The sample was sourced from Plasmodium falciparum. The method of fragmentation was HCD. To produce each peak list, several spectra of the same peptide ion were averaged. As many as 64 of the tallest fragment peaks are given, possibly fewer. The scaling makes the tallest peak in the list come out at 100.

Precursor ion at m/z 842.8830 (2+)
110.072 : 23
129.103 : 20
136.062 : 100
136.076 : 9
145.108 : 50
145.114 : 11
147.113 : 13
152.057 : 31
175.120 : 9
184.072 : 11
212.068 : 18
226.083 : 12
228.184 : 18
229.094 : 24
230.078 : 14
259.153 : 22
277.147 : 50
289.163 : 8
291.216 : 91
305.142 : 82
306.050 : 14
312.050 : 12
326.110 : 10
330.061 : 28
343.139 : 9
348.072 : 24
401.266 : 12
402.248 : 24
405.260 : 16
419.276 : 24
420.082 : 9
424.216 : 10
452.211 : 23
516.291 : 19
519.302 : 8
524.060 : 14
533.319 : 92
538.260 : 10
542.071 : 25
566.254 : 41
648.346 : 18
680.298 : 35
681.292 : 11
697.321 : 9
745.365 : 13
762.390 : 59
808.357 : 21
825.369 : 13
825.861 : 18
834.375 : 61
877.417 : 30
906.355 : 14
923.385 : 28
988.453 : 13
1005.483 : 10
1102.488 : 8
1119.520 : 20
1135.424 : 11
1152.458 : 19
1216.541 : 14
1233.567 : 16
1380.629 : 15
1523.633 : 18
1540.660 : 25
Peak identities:
m/z 291.22: y1
m/z 419.28: y2
m/z 533.32: y3
m/z 648.35: y4
m/z 762.39: y5
m/z 877.42: y6
m/z 1005.48: y7
m/z 1119.52: y8
m/z 1233.57: y9
m/z 1380.63: y10
m/z 305.14: b1
m/z 452.21: b2
m/z 566.25: b3
m/z 680.30: b4
m/z 808.36: b5
m/z 923.39: b6
m/z 1152.46: b8
m/z 401.27: y2-H2O
m/z 402.25: y2-NH3
m/z 516.29: y3-NH3
m/z 745.37: y5-NH3
m/z 988.45: y7-NH3
m/z 1102.49: y8-NH3
m/z 1216.54: y9-NH3
m/z 906.36: b6-NH3
m/z 1135.42: b8-NH3
m/z 277.15: a1
m/z 424.22: a2
m/z 538.26: a3
m/z 834.38: parent-NH3^2
m/z 229.09: internal NN
m/z 230.08: internal DN
m/z 145.11: tag ion
m/z 681.29: b4+i
Candidate peptides:
1) (itraq4)-C(cam)FNNQDNDNQK(itraq4) [near certain]
Molecular formula: C62[13C]6H105N21[15N]2O25S
Theoretical neutral mass: 1683.7515 Da
Bond coverage: 10 of 10